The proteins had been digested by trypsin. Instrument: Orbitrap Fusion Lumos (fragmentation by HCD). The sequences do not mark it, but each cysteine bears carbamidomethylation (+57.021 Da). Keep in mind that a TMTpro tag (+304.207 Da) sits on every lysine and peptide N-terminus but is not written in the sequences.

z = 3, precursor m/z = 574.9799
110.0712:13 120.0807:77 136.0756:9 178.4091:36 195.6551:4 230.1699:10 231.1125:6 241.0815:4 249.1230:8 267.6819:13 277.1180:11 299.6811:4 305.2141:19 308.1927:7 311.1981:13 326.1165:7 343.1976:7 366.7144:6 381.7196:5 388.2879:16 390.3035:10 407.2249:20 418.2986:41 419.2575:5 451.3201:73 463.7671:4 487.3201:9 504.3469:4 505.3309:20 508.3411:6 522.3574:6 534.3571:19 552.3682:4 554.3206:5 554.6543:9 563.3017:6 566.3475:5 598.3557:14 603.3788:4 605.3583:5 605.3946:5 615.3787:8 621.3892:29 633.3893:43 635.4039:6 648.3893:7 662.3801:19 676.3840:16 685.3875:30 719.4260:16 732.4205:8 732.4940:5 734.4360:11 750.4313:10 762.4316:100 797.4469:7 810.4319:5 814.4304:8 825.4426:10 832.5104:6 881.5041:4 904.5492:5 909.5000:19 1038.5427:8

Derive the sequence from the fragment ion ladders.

With m/z 574.9799 and charge 3+, the precursor has a neutral mass of 1721.918 Da.

y series from the C-terminal end, starting value H2O + H+ (19.018):
y1 451.3201: +432.3023 = K(+304.21)
y2 598.3557: +147.0356 = M(+15.99)
y3 685.3875: +87.0318 = S
y4 814.4304: +129.0429 = E
Subtracting the last y ion from MH+: 908.49 = residues left unassigned

Series: b; read from: N-terminus; start: a proton (1.007):
b1 418.2986: +417.2913 = L/I with the terminal +304.21
b2 505.3309: +87.0323 = S
b3 633.3893: +128.0584 = Q
b4 762.4316: +129.0423 = E
b5 909.5000: +147.0684 = F
b6 1038.5427: +129.0427 = E
From the final b ion to the whole peptide (MH+ minus water): 666.37 = residues left unassigned

The peptide matched here is ISQEFESM(ox)K; its mass is calculated as 1721.916 Da. Caveat: nothing in these steps tells L from I.

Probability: 99%
Peaks accounted for: 120.0807 is F immonium, 249.1230 is internal-EF-CO, 267.6819 is y2-CH4SO²⁺, 277.1180 is internal-EF, 299.6811 is y2²⁺, 305.2141 is intact tag, 311.1981 is y3-CH4SO²⁺, 343.1976 is y3²⁺, 390.3035 is a1, 418.2986 is b1, 451.3201 is y1, 487.3201 is b2-H2O, 505.3309 is b2, 534.3571 is y2-CH4SO, 598.3557 is y2, 605.3946 is a3, 615.3787 is b3-H2O, 621.3892 is y3-CH4SO, 633.3893 is b3, 685.3875 is y3, 734.4360 is a4, 750.4313 is y4-CH4SO, 762.4316 is b4, 814.4304 is y4, 881.5041 is a5, 909.5000 is b5, 1038.5427 is b6